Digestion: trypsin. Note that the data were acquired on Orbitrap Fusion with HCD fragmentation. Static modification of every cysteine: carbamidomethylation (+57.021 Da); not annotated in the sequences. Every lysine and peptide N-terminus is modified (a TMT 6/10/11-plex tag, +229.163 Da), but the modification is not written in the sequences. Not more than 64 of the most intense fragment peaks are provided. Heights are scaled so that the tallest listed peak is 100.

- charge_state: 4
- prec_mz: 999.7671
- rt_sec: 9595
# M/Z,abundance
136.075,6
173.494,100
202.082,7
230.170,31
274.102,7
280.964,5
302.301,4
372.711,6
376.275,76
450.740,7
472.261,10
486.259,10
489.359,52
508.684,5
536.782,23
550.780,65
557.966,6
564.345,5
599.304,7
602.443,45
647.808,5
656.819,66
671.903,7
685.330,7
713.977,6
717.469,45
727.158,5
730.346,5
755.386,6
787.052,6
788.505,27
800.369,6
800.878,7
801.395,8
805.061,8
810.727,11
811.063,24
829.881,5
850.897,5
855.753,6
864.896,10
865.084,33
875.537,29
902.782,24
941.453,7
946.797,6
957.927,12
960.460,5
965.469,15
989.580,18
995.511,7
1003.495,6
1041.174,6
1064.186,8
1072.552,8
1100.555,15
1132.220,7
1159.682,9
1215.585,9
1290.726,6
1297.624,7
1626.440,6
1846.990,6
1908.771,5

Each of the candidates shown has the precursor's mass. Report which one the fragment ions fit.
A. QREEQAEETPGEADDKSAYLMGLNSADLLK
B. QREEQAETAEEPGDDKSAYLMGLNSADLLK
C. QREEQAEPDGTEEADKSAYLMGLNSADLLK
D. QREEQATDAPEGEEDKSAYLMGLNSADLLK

QREEQAEPDGTEEADKSAYLMGLNSADLLK, listed as C.

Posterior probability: 0.99
Fragment annotation: 376.28 y1, 656.82 b9++, 550.78 b7++, 489.36 y2, 602.44 y3, 717.47 y4, 865.08 b19+++, 230.17 cleaved tag, 875.54 y6, 788.51 y5, 811.06 b18+++ isotope, 902.78 b20+++, 989.58 y7, 1100.56 b7, 965.47 b22+++, 957.93 b15++, 810.73 b18+++, 486.26 b6++, 864.90 b13++, 1215.59 b18++, 1159.68 y9, 1072.55 a7, 202.08 internal-NS, 450.74 b5++, 800.88 b12++ isotope, 995.51 precursor-NH3++++, 274.10 internal-DGT, 685.33 b10++, 599.30 b8++, 1041.17 b24+++, 800.37 b12++, 1290.73 y10, 136.08 immonium Y, 787.05 b17+++, 755.39 b4-NH3, 647.81 b9-H2O++